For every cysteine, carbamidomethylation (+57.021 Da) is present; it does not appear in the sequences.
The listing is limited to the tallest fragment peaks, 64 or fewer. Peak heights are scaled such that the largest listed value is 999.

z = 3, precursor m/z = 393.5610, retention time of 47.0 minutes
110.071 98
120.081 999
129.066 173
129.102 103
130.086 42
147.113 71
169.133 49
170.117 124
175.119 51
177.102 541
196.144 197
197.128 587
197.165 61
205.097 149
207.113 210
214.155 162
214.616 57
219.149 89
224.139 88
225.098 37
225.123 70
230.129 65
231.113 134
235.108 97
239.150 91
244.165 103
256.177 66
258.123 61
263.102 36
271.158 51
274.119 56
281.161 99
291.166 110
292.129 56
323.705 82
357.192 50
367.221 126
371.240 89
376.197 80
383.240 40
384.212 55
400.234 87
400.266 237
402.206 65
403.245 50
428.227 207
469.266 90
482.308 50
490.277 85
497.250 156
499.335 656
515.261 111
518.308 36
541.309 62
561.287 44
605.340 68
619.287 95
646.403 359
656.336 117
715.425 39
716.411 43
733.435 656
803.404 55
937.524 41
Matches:
- QIGFSFVRPK [99%]
Mods: none; Theoretical neutral mass: 1177.6608 Da; Precursor mass error: +0.3 ppm; Matched intensity: 65%; Cleavages seen: 7 of 9; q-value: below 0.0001; Protein's organism: Homo sapiens; Precursor neutral mass: 1177.661 Da
Fragment ions: 120.081 is Imm-F, 129.102 is y1-H2O, 130.086 is y1-NH3, 147.113 is y1, 177.102 is int(GF-CO), 205.097 is int(GF), 207.113 is int(FS-CO), 214.155 is a2, 224.139 is b2-H2O, 225.123 is b2-NH3, 235.108 is int(FS), 244.165 is y2, 256.177 is int(VR), 274.119 is int(GFS-H2O), 281.161 is b3-H2O, 292.129 is int(GFS), 323.705 is y5^2, 367.221 is y6^2, 383.240 is y3-NH3, 400.266 is y3, 403.245 is int(FVR), 428.227 is b4-H2O, 469.266 is y8^2, 482.308 is y4-NH3, 490.277 is int(SFVR), 499.335 is y4, 515.261 is b5-H2O, 646.403 is y5, 715.425 is y6-H2O, 716.411 is y6-NH3, 733.435 is y6, 937.524 is y8

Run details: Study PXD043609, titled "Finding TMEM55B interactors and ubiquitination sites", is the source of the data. The sample material stems from Homo sapiens. The sample: strain: U2OS; material: cells; genotype: overexpression of TMEM55B-GFP; extract: GFP immunoprecipitation, gel bands. Protein cleavage by trypsin. How were the spectra acquired? On Orbitrap Fusion Lumos, using HCD.